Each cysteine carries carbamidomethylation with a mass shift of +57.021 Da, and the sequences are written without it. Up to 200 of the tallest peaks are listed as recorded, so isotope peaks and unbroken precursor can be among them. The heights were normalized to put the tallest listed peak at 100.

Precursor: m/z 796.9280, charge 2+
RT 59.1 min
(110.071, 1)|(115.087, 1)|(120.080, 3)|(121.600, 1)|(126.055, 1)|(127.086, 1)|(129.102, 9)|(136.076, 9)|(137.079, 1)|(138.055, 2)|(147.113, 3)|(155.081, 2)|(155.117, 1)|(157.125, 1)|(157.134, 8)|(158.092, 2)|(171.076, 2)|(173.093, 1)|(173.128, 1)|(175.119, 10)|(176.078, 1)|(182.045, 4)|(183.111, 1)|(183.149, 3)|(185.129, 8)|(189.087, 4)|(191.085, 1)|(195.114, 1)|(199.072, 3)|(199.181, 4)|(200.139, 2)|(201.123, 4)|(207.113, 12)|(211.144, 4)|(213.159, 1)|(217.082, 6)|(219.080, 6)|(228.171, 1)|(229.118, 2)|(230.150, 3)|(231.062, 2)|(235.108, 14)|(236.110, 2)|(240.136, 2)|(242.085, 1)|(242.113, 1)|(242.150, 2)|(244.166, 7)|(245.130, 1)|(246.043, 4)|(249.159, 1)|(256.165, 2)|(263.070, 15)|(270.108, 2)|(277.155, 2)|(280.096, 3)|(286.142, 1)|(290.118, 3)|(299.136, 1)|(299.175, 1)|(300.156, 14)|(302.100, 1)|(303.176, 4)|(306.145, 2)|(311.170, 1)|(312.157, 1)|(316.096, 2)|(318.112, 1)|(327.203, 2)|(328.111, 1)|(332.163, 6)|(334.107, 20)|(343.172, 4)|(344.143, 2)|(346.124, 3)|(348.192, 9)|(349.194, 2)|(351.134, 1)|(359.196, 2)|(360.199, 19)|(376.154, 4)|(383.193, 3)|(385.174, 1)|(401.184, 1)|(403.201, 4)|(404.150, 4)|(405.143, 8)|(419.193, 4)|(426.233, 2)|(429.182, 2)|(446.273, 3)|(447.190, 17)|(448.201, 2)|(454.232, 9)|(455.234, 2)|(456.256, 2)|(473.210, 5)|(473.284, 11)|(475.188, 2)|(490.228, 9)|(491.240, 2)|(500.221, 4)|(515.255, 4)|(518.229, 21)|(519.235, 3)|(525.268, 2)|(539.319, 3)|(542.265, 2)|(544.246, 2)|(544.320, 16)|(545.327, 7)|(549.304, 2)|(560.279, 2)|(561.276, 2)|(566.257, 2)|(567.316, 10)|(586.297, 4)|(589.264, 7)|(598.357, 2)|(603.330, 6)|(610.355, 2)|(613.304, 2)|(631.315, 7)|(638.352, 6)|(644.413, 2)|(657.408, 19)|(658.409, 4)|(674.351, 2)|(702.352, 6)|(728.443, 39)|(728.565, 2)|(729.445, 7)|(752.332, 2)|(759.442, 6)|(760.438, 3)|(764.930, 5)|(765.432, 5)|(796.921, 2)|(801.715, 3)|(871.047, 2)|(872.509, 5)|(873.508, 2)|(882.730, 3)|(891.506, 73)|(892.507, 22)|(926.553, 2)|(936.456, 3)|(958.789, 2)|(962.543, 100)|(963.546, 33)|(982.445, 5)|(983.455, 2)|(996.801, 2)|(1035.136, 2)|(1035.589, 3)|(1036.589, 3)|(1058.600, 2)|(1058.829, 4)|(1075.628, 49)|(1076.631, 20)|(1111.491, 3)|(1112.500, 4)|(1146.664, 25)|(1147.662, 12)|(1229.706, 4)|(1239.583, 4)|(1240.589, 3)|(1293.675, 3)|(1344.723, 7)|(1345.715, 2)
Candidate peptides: {"ALDM(ox)ALAYALAIGGAR": 0.99}
Formula: C70H117N19O21S; Calculated mass: 1591.8392 Da; Explained intensity: 73%; Bonds covered: 13 of 15; Protein match: Ketol-acid reductoisomerase (NADP(+)) (ilvC, B0MCX7); Location: 166-181; Neutral mass: 1591.841 Da; Order taken from the database: A1-L2, G14-A15
Annotation:
136.076 → imm Y
137.079 → imm Y isotope
157.134 → a2+
158.092 → y1-NH3+
175.119 → y1+
185.129 → b2+
191.085 → internal-M(ox)A-CO
201.123 → internal-LD-CO
207.113 → internal-AY-CO
219.080 → internal-M(ox)A
229.118 → internal-LD
235.108 → internal-AY
236.110 → internal-AY isotope
242.150 → internal-AIG
256.165 → internal-ALA
263.070 → internal-DM(ox)
300.156 → b3+
303.176 → y3+
306.145 → internal-AYA
332.163 → internal-M(ox)AL
334.107 → internal-DM(ox)A
343.172 → y4-NH3+
348.192 → internal-LAY
349.194 → internal-LAY isotope
360.199 → y4+
376.154 → internal-LDM(ox)
383.193 → b4-CH4SO+
403.201 → internal-M(ox)ALA
419.193 → a4+
429.182 → b4-H2O+
447.190 → b4+
454.232 → b5-CH4SO+
455.234 → b5-CH4SO+ isotope
456.256 → y5-NH3+
473.284 → y5+
500.221 → b5-H2O+
518.229 → b5+
519.235 → b5+ isotope
544.320 → y6+
545.327 → y6+ isotope
567.316 → b6-CH4SO+
613.304 → b6-H2O+
631.315 → b6+
638.352 → b7-CH4SO+
657.408 → y7+
658.409 → y7+ isotope
674.351 → a7+
702.352 → b7+
728.443 → y8+
729.445 → y8+ isotope
764.930 → precursor-CH4SO++
765.432 → precursor-CH4SO++ isotope
891.506 → y9+
892.507 → y9+ isotope
936.456 → b9+
962.543 → y10+
963.546 → y10+ isotope
1058.600 → y11-NH3+
1075.628 → y11+
1076.631 → y11+ isotope
1146.664 → y12+
1147.662 → y12+ isotope
1229.706 → y13-CH4SO+
1344.723 → y14-CH4SO+
1345.715 → y14-CH4SO+ isotope

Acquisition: Organisms in this study: Anaerostipes caccae and Pseudoramibacter alactolyticus. Digestion enzyme: trypsin. MS2 spectra: HCD, acquired on Q Exactive.